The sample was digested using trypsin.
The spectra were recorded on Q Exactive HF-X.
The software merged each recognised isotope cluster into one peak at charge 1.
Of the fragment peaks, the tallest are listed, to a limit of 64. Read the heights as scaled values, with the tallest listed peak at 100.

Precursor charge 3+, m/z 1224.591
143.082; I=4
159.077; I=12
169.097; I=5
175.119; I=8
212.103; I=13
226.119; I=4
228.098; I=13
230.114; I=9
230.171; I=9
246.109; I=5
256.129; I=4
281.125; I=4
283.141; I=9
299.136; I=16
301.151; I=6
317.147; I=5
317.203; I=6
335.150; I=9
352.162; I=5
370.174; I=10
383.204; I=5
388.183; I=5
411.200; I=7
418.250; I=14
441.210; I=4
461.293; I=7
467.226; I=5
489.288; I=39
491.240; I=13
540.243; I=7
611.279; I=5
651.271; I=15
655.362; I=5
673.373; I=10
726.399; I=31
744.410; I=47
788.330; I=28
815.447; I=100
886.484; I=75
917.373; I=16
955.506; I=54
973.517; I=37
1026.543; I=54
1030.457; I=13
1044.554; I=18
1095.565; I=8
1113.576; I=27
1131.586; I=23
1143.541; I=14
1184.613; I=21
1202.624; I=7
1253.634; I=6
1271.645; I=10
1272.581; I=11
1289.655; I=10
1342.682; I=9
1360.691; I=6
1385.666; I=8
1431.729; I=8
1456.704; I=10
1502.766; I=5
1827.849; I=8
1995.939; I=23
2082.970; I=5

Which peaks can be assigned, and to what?
y1 +R: 175.119
y2 +C(cam): 335.150
y4 +GV: 491.240
y5 +C(cam): 651.271
y6 +H: 788.330
y7 +E: 917.373
y8 +L: 1030.457
y9 +L: 1143.541
y10 +E: 1272.581
y11 +L: 1385.666
y12 +A: 1456.704
y17: 1827.849
y19 +PA: 1995.939
y20 +S: 2082.970
b1 +(tmt)-S: 317.203
b2 +T: 418.250
b3 +A: 489.288
b5 +PS: 673.373
b6 +A: 744.410
b7 +A: 815.447
b8 +A: 886.484
b9 +S: 973.517
b10 +A: 1044.554
b11 +S: 1131.586
b12 +A: 1202.624
b13 +S: 1289.655
b14 +A: 1360.691
b15 +A: 1431.729
b16 +A: 1502.766
b5-H2O: 655.362
b6-H2O: 726.399
b9-H2O: 955.506
b10-H2O: 1026.543
b11-H2O: 1113.576
b12-H2O: 1184.613
b13-H2O: 1271.645
b14-H2O: 1342.682
a3: 461.293
AA internal: 143.082
SA internal: 159.077
AP internal: 169.097
SAA-H2O internal: 212.103
PAG internal: 226.119
SAS-H2O internal: 228.098
SAA internal: 230.114
SAS internal: 246.109
APS internal: 256.129
PAGG internal: 283.141
SAAA internal: 301.151
ASAS internal: 317.147
PAGGGA internal: 411.200
tag ion: 230.171

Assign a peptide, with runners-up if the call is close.
(tmt)-STAPSAAASASASAAASSPAGGGAEALELLEHC(cam)GVC(cam)R - almost certain, 99%

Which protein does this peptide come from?
Transcription intermediary factor 1-beta (TRIM28, Q13263), residues 33 to 69.

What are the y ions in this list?
y1, y2, y4, y5, y6, y7, y8, y9, y10, y11, y12, y17, y19 and y20.

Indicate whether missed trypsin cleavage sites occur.
No site was missed.

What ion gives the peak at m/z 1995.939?
m/z 1995.939 is labelled y19, which refers to the last 19 residues (PAGGGAEALELLEHCGVCR), charge 1+.